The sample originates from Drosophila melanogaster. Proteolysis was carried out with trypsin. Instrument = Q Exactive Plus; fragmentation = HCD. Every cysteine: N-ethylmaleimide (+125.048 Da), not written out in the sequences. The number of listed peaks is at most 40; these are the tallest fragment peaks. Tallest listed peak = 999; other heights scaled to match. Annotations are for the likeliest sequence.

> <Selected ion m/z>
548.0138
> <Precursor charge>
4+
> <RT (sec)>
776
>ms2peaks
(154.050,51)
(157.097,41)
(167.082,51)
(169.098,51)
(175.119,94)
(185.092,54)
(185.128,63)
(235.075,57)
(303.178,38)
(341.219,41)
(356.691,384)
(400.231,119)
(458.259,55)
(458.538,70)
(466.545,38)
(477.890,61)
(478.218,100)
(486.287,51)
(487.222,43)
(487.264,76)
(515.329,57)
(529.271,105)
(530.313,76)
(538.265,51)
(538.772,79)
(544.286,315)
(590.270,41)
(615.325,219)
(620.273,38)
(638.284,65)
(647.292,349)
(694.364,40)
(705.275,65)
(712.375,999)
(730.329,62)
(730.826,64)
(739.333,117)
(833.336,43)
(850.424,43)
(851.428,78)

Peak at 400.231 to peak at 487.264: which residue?
The two peaks differ by 87.033; this matches serine (S), residue mass 87.032.

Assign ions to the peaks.
175.12 is y1 +R | 303.18 is y2 +Q | 400.23 is y3 +P | 487.26 is y4 +S | 544.29 is y5 +G | 615.33 is y6 +A | 712.38 is y7 +P | 356.69 is y7++ | 235.08 is b2 +SM[Oxidation] | 620.27 is b5 +KQE | 590.27 is b10++ | 647.29 is b11++ +N | 739.33 is b13++ +PS | 694.36 is y7-H2O | 638.28 is b11-H2O++ | 730.33 is b13-H2O++ | 730.83 is b13-NH3++ | 157.10 is int PS-CO | 167.08 is int PS-H2O | 169.10 is int PA | 185.09 is int PS | 538.27 is int PAGSPQ

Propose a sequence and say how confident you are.
SM[Oxidation]KQESSQEKNPSPAGSPQR [0.99]

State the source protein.
Proline dehydrogenase 1, mitochondrial (slgA, Q04499), residues 92 to 111.